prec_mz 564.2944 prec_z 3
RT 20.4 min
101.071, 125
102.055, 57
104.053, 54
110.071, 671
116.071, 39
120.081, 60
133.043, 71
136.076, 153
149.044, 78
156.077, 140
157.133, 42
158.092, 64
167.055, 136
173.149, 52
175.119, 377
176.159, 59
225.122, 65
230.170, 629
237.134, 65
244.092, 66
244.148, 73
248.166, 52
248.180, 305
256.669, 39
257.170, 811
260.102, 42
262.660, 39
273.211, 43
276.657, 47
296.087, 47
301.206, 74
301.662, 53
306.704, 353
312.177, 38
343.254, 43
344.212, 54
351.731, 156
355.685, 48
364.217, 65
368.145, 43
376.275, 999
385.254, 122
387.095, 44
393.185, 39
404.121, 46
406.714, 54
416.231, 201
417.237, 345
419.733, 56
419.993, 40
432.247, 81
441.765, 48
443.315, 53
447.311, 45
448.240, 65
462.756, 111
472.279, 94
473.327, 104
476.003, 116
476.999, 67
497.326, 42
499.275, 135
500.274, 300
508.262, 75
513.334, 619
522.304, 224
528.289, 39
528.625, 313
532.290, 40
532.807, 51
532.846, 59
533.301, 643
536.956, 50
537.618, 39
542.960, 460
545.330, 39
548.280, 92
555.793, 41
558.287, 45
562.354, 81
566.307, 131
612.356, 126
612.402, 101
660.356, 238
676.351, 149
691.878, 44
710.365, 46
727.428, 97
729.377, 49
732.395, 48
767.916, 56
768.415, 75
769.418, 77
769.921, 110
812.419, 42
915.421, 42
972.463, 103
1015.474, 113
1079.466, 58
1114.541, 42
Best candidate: [TMT6plex]-AM[Oxidation]IDC[Carbamidomethyl]QDVHK[TMT6plex] 0.99
PTMs: a TMT 6/10/11-plex tag on the N-terminus, oxidation on M2, carbamidomethylation on C5 and a TMT 6/10/11-plex tag on K10
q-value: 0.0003
Protein's organism: Oceanidesulfovibrio marinus
Identified fragments: 101.071 = Imm-Q, 104.053 = Imm-M, 110.071 = Imm-H, 133.043 = Imm-C(cam), 230.170 = intact tag, 257.170 = y2++, 273.211 = a1, 301.206 = b1, 306.704 = y3++, 364.217 = y4++, 376.275 = y1, 404.121 = int. DC[Carbamidomethyl]Q, 419.733 = y5-NH3++, 448.240 = b2, 497.326 = b3-CH4SO, 508.262 = y6++, 513.334 = y2, 542.960 = p-CH4SO+++, 558.287 = p-H2O+++, 612.356 = b4-CH4SO, 612.402 = y3, 676.351 = b4, 727.428 = y4, 1015.474 = b7-CH4SO, 1079.466 = b7, 1114.541 = b8-CH4SO

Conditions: Organism: Oceanidesulfovibrio marinus. The peptides result from digestion with trypsin. Fragmentation was carried out by HCD, with Q Exactive Plus as the instrument.